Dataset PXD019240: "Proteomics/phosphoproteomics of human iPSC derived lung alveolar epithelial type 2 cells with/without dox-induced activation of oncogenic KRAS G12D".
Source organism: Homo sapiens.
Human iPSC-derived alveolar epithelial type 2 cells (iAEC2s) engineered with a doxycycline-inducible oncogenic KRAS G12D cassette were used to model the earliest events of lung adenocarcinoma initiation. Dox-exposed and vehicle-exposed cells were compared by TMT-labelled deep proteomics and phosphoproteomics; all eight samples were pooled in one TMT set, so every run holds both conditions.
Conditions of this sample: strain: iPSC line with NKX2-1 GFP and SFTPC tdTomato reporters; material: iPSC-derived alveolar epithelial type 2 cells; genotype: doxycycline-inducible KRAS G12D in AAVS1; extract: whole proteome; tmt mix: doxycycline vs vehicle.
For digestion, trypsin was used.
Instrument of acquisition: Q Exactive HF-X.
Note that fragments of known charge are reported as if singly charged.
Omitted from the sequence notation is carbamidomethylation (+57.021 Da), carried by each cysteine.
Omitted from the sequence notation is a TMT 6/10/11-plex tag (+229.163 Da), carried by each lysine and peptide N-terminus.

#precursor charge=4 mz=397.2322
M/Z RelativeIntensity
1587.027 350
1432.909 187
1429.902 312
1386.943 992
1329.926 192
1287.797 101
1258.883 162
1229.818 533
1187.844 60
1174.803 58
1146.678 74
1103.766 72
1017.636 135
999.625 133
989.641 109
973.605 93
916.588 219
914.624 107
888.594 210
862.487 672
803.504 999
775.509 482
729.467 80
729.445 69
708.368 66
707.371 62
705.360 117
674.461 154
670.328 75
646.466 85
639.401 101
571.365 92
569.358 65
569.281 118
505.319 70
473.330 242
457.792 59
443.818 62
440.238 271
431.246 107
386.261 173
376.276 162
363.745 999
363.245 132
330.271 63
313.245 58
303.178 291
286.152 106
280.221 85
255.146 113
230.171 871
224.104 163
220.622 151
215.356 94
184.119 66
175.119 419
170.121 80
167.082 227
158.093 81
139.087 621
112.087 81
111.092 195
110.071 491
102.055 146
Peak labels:
* 175.119 = y1 +R
* 303.178 = y2 +Q
* 440.238 = y3 +H
* 220.622 = y3++
* 569.281 = y4 +E
* 670.328 = y5 +T
* 674.461 = b2 +KS
* 803.504 = b3 +E
* 916.588 = b4 +L
* 1017.636 = b5 +T
* 1146.678 = b6 +E
* 158.093 = y1-NH3
* 286.152 = y2-NH3
* 999.625 = b5-H2O
* 646.466 = a2
* 775.509 = a3
* 888.594 = a4
* 989.641 = a5
* 102.055 = imm. E
* 110.071 = imm. H
* 112.087 = imm. R-NH3
* 230.171 = tag ion
Match: KSELTEHQR 99%
Modifications: only the fixed ones
Mass error: +0.5 ppm
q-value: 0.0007
Protein match: Zinc finger protein 649 (ZNF649, Q9BS31)